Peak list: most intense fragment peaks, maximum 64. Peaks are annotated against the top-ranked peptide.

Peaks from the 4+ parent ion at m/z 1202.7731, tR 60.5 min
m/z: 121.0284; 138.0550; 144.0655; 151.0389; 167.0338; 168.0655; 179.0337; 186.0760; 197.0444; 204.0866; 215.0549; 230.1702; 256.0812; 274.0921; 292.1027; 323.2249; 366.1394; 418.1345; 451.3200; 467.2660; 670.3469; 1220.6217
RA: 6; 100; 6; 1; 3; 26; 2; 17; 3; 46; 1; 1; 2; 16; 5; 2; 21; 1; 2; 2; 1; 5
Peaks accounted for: nothing assigned
Possible identities: unidentified
Precursor neutral mass: 4807.063 Da

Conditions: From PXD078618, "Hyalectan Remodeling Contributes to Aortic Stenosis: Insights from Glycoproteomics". Biological source: Homo sapiens. Sample conditions: material: aortic valve leaflet; extract: guanidine HCl extract, glycopeptide enriched (HILIC-Z); multiplexed groups: control valve, noncalcified and calcified regions of diseased valve, pooled reference. Proteins were cut into peptides with trypsin. Peptides were fragmented with HCD and the spectra were recorded on Orbitrap Ascend.